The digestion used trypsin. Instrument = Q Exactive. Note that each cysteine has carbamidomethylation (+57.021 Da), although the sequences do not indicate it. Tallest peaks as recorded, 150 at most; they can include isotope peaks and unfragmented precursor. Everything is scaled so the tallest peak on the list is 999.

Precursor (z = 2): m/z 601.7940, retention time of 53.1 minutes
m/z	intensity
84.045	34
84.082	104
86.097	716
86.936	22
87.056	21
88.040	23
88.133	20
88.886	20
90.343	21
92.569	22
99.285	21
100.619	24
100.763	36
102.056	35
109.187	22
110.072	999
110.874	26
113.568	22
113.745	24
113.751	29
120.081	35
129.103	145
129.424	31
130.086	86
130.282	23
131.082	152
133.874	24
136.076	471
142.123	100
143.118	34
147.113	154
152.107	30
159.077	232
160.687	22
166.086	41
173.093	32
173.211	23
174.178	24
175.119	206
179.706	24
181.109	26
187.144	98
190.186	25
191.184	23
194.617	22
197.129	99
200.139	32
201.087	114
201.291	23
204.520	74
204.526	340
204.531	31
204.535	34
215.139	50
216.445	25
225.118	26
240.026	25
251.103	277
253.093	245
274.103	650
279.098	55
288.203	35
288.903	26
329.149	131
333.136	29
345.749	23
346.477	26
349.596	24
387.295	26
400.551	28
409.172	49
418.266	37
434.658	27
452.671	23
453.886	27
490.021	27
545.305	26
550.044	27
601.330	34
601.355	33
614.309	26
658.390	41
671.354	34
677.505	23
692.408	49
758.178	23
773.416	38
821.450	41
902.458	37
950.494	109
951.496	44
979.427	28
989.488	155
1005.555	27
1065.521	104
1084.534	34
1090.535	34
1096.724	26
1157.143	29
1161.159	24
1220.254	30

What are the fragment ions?
immonium E-H2O 84.05; immonium L/I 86.10; immonium D 88.04; immonium E 102.06; immonium H 110.07; immonium F 120.08; y1 175.12; b2 253.09; y2 288.20; y6 692.41; y7 821.45; y8 950.49; y8 iso1 951.50; y9 1065.52

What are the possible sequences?
HDEESFIGIR
Chance of being right: 99%
Next best: -